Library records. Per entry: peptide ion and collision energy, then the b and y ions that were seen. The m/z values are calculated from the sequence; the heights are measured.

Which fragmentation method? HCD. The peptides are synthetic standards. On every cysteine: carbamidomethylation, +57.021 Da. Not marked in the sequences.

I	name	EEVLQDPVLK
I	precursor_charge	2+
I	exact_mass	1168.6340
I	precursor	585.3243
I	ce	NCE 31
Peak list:
147.113 19 "y1"; 259.092 69 "b2"; 260.197 24 "y2"; 350.205 1 "y6++"; 358.161 20 "b3"
406.747 9 "y7++"; 456.318 100 "y4"; 471.245 2 "b4"; 571.345 45 "y5"; 699.404 66 "y6"
812.488 68 "y7"; 911.556 34 "y8"; 1040.599 2 "y9"
$$$$

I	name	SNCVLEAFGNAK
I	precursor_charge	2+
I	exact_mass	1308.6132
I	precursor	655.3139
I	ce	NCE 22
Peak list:
147.113 8 "y1"; 202.082 23 "b2"; 218.150 6 "y2"; 332.193 7 "y3"; 362.113 51 "b3"
389.214 30 "y4"; 461.181 33 "b4"; 536.283 30 "y5"; 554.776 46 "y10++"; 574.265 17 "b5"
607.320 42 "y6"; 611.798 4 "y11++"; 703.308 9 "b6"; 736.362 62 "y7"; 774.345 7 "b7"
849.446 100 "y8"; 921.413 5 "b8"; 948.515 35 "y9"; 978.435 2 "b9"; 1092.478 1 "b10"
1108.546 21 "y10"; 1163.515 3 "b11"
$$$$

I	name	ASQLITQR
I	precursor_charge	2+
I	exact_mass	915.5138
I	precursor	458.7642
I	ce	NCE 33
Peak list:
159.076 12 "b2"; 175.119 77 "y1"; 287.135 13 "b3"; 303.178 12 "y2"; 400.219 9 "b4"
404.225 76 "y3"; 517.309 100 "y4"; 630.393 98 "y5"; 758.452 27 "y6"; 845.484 6 "y7"
$$$$

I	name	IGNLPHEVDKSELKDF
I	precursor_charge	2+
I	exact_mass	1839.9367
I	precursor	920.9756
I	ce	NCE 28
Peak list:
171.113 3 "b2"; 285.156 97 "b3"; 398.240 23 "b4"; 409.208 43 "y3"; 495.293 3 "b5"
522.292 20 "y4"; 632.352 10 "b6"; 651.335 7 "y5"; 660.333 13 "b12++"; 673.833 7 "y11++"
716.875 23 "b13++"; 722.359 67 "y12++"; 738.367 10 "y6"; 761.394 13 "b7"; 778.901 13 "y13++"
780.923 100 "b14++"; 835.923 10 "y14++"; 838.436 83 "b15++"; 860.462 17 "b8"; 864.434 17 "y15++"
866.462 20 "y7"; 975.489 23 "b9"; 981.489 10 "y8"; 1080.557 10 "y9"; 1103.584 10 "b10"
1209.600 10 "y10"; 1319.659 20 "b12"; 1346.659 10 "y11"; 1432.743 20 "b13"; 1443.711 57 "y12"
$$$$

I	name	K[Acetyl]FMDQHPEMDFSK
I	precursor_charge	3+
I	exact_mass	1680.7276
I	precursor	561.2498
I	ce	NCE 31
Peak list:
147.113 15 "y1"; 234.145 15 "y2"; 318.181 27 "b2"; 381.213 21 "y3"; 415.187 4 "b6++"
427.192 23 "y7++"; 449.222 9 "b3"; 495.721 9 "y8++"; 496.240 6 "y4"; 528.234 2 "b8++"
559.750 10 "y9++"; 564.249 11 "b4"; 617.264 20 "y10++"; 627.281 13 "y5"; 651.268 11 "b10++"
682.784 82 "y11++"; 692.307 6 "b5"; 756.323 61 "y6"; 829.366 7 "b6"; 853.376 100 "y7"
990.435 11 "y8"; 1233.521 5 "y10"; 1301.529 3 "b10"
$$$$

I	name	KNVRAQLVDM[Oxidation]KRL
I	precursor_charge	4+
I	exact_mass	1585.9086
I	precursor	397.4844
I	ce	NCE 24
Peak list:
282.170 100 "y4++"; 288.203 4 "y2"; 339.684 1 "y5++"; 349.209 4 "b6++"; 389.218 5 "y6++"
405.751 8 "b7++"; 416.298 4 "y3"; 448.931 5 "y11+++"; 455.285 3 "b8++"; 486.945 24 "y12+++"
512.799 38 "b9++"; 678.360 3 "y5"
$$$$

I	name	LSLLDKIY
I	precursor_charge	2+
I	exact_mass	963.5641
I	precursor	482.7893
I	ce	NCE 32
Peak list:
182.081 46 "y1"; 201.123 100 "b2"; 295.165 13 "y2"; 314.207 24 "b3"; 423.260 31 "y3"
427.292 9 "b4"; 538.287 57 "y4"; 542.318 9 "b5"; 651.371 51 "y5"; 670.413 72 "b6"
764.455 25 "y6"; 783.497 14 "b7"; 851.487 45 "y7"
$$$$

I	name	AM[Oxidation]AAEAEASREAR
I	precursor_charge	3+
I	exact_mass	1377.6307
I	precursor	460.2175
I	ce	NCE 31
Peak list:
175.119 3 "y1"; 219.080 11 "b2"; 246.156 9 "y2"; 290.117 4 "b3"; 345.188 5 "y6++"
409.709 2 "y7++"; 445.228 10 "y8++"; 509.749 13 "y9++"; 545.268 29 "y10++"; 580.786 100 "y11++"
654.304 2 "y12++"
$$$$

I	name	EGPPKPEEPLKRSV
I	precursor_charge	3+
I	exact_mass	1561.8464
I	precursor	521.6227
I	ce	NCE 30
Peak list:
118.086 2 "y1"; 187.071 7 "b2"; 245.161 2 "y4++"; 284.124 2 "b3"; 350.229 100 "y6++"
361.219 6 "y3"; 414.751 29 "y7++"; 432.709 2 "b8++"; 479.272 18 "y8++"; 489.314 20 "y4"
509.272 3 "b5"; 527.798 53 "y9++"; 591.846 13 "y10++"; 602.398 16 "y5"; 640.372 50 "y11++"
688.898 29 "y12++"; 699.451 37 "y6"; 723.391 3 "b13++"; 735.367 11 "b7"; 864.410 14 "b8"
1054.589 11 "y9"
$$$$

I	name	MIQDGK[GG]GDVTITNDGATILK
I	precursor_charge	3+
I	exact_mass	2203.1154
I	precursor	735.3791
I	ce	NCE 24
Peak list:
147.113 7 "y1"; 187.144 7 "y3++"; 245.132 22 "b2"; 260.197 8 "y2"; 373.190 13 "b3"
466.756 12 "y9++"; 474.329 5 "y4"; 480.216 4 "b8++"; 488.217 6 "b4"; 523.298 7 "y10++"
529.750 5 "b9++"; 545.239 2 "b5"; 573.822 7 "y11++"; 580.274 13 "b10++"; 602.387 17 "y6"
636.816 5 "b11++"; 687.340 13 "b12++"; 717.414 18 "y7"; 787.377 6 "b6"; 830.449 2 "y15++"
831.457 42 "y8"; 844.398 2 "b7"; 858.960 14 "y16++"; 916.473 19 "y17++"; 932.505 100 "y9"
959.425 7 "b8"; 972.970 6 "b18++"; 980.503 34 "y18++"; 1029.512 3 "b19++"; 1037.045 4 "y19++"
1045.589 24 "y10"; 1058.494 12 "b9"; 1146.636 19 "y11"; 1159.541 18 "b10"; 1272.625 6 "b11"
1417.753 4 "y14"
$$$$

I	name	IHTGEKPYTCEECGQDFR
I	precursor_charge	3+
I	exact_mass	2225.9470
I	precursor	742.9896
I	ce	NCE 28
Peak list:
175.119 10 "y1"; 251.150 100 "b2"; 322.187 69 "y2"; 352.198 17 "b3"; 437.214 6 "y3"
463.740 4 "b8++"; 565.273 6 "y4"; 622.294 21 "y5"; 666.357 4 "b6"; 723.322 4 "b12++"
781.306 16 "y12++"; 782.325 29 "y6"; 845.353 18 "y13++"; 911.368 21 "y7"; 926.473 4 "b8"
938.385 19 "y15++"; 953.391 4 "b16++"; 988.909 84 "y16++"; 1040.410 15 "y8"; 1057.439 5 "y17++"
1200.441 15 "y9"; 1301.489 11 "y10"; 1464.552 4 "y11"; 1561.605 38 "y12"
$$$$